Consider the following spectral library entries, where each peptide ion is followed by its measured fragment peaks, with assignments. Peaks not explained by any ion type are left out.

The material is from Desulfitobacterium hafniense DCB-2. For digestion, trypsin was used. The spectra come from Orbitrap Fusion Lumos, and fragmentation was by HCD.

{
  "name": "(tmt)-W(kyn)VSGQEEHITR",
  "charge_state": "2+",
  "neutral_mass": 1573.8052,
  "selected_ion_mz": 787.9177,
  "mz_values": [110.072, 158.094, 175.120, 223.157, 230.172, 251.152, 267.111, 276.169, 378.144, 389.254, 396.155, 420.248, 491.323, 509.287, 519.318, 526.314, 593.793, 606.351, 655.357, 663.372, 763.436, 779.399, 791.431, 892.480, 920.475, 969.481, 1021.524, 1039.490, 1049.518, 1056.514, 1138.558, 1155.582, 1158.582, 1186.579, 1299.663],
  "intensity_values": [54, 9, 44, 14, 51, 21, 10, 14, 8, 10, 8, 80, 15, 15, 23, 57, 27, 18, 28, 9, 6, 9, 21, 14, 36, 19, 21, 8, 100, 61, 6, 53, 11, 12, 6],
  "ion": ["imm(H)", "y_1-NH3", "y_1", "int. HI-CO", "intact tag", "int. HI", "int. EH", "y_2", "int. EEH-H2O", "y_3", "int. EEH", "b_1", "a_2", "y_4-NH3", "b_2", "y_4", "b_8(2+)", "b_3", "y_5", "b_4", "a_5", "prec-NH3(2+)", "b_5", "a_6", "b_6", "y_8", "a_7", "y_9-NH3", "b_7", "y_9", "y_10-NH3", "y_10", "a_8", "b_8", "b_9"]
}
Reliability: 90%